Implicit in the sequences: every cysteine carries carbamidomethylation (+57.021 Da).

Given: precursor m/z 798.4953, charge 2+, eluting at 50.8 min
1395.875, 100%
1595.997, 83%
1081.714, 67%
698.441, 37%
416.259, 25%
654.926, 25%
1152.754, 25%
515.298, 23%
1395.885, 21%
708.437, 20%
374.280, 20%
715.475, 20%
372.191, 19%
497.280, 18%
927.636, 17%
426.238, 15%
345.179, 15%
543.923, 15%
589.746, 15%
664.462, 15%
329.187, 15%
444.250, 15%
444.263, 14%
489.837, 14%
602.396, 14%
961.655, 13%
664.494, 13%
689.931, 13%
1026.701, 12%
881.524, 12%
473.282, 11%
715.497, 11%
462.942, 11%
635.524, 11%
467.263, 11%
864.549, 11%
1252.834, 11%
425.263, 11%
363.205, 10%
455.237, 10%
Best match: TVSGVAGPLVILDKVK (confidence 99%)
Modified residues: none | Calculated mass: 1594.9658 Da | Precursor error: +6.4 ppm | Intensity explained: 62% | Bond coverage: 9 of 15 | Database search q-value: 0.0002 | Observed mass: 1594.976 Da | Order taken from the database: T1-V2, G7-P8, L9-V10, L12-D13, K14-K16
Explained peaks:
1395.875, 100% <y14>
1595.997, 83% <precursor>
1081.714, 67% <y10>
698.441, 37% <y14++>
416.259, 25% <a5>
654.926, 25% <y13++>
1152.754, 25% <y11>
515.298, 23% <unassigned>
1395.885, 21% <unassigned>
708.437, 20% <unassigned>
374.280, 20% <y3>
715.475, 20% <y6>
372.191, 19% <unassigned>
497.280, 18% <b6-H2O>
927.636, 17% <y8>
426.238, 15% <b5-H2O>
345.179, 15% <b4>
543.923, 15% <unassigned>
589.746, 15% <unassigned>
664.462, 15% <unassigned>
329.187, 15% <unassigned>
444.250, 15% <b5>
444.263, 14% <unassigned>
489.837, 14% <unassigned>
602.396, 14% <y5>
961.655, 13% <unassigned>
664.494, 13% <unassigned>
689.931, 13% <y14-NH3++>
1026.701, 12% <unassigned>
881.524, 12% <b10>
473.282, 11% <unassigned>
715.497, 11% <unassigned>
462.942, 11% <unassigned>
635.524, 11% <unassigned>
467.263, 11% <unassigned>
864.549, 11% <unassigned>
1252.834, 11% <unassigned>
425.263, 11% <unassigned>
363.205, 10% <unassigned>
455.237, 10% <unassigned>

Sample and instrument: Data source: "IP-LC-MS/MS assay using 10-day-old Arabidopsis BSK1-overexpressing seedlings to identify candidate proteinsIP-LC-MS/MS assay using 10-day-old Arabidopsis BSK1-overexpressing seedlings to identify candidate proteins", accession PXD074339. The sample analysed here came from Arabidopsis thaliana. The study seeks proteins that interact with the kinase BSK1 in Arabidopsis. Seedling proteins extracted in sucrose/Tris buffer, anti-GFP magnetic bead immunoprecipitation, DTT reduction, iodoacetamide alkylation, trypsin digestion; Easy-nLC 1200 coupled to timsTOF Pro LC-MS/MS. Experimental condition: material: seedlings; time: 10 days; extract: anti-GFP immunoprecipitation. Digest: trypsin. Precursors were fragmented using CID; instrument: timsTOF Pro.